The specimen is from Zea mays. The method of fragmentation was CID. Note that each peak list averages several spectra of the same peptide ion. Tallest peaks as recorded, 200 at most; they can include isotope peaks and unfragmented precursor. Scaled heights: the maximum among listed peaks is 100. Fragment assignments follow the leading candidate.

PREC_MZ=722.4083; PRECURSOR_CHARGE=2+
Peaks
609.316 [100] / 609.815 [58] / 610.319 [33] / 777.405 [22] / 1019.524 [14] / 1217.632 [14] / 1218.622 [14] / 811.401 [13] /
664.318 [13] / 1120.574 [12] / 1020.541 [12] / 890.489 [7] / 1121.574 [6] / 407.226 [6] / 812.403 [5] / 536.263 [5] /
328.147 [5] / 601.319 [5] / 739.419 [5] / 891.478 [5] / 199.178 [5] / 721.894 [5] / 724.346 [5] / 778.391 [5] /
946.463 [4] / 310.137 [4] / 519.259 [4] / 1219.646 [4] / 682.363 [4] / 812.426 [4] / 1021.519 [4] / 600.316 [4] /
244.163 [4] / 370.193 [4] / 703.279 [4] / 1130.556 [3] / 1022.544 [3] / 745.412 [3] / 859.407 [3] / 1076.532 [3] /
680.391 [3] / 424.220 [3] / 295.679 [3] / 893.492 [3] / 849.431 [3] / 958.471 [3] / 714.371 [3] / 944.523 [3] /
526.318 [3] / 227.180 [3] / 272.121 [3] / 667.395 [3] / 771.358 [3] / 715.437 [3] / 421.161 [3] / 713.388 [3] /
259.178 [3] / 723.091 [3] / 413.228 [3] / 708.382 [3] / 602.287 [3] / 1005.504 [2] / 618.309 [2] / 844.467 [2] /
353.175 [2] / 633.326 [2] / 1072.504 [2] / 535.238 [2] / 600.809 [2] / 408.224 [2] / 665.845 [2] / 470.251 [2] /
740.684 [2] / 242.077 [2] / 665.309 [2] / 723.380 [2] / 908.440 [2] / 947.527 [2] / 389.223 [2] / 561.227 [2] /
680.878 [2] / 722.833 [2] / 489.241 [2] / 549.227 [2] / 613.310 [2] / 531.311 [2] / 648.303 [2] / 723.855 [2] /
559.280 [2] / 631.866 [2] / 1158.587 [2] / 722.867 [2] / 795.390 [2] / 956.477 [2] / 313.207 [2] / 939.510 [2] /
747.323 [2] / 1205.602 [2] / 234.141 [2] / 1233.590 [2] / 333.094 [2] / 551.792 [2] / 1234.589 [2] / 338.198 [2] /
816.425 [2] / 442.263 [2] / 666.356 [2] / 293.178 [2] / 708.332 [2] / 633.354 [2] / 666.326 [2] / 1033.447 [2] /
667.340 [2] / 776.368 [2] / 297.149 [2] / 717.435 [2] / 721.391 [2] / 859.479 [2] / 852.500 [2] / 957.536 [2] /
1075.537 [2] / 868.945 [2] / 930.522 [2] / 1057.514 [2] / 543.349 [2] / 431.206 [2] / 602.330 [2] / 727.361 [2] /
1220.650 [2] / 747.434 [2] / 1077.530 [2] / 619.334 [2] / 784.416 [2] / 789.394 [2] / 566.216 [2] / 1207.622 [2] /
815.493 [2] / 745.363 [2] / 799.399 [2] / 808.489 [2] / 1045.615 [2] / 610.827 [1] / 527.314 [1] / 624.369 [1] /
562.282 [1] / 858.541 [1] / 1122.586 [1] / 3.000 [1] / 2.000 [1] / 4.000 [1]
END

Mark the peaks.
a(2) (199.18) | y(2) (244.16) | int. PTE-H2O (310.14) | int. PTE (328.15) | y(3) (407.23) | y(3) isotope (408.22) | int. QEY (421.16) | y(4) (536.26) | y(9)-H2O(2+) (551.79) | y(10)-H2O(2+) (600.32) | y(10)-NH3(2+) (600.81) | y(10)(2+) (609.32) | y(10)(2+) isotope (609.82) | y(10)(2+) 2nd isotope (610.32) | y(10)(2+) 3rd isotope (610.83) | y(5) (664.32) | y(5) isotope (665.31) | y(11)(2+) (665.85) | y(11)(2+) isotope (666.36) | b(6) (667.40) | int. PTELIQ (682.36) | p-H2O(2+) (713.39) | y(6) (777.41) | y(7) (890.49) | y(7) isotope (891.48) | y(8) (1019.52) | b(9)-NH3 (1020.54) | y(9) (1120.57) | y(9) isotope (1121.57) | y(9) 2nd isotope (1122.59) | y(10) (1217.63) | y(10) isotope (1218.62)

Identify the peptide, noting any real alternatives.
1. LIPTELIQEYPK (confidence 0.99)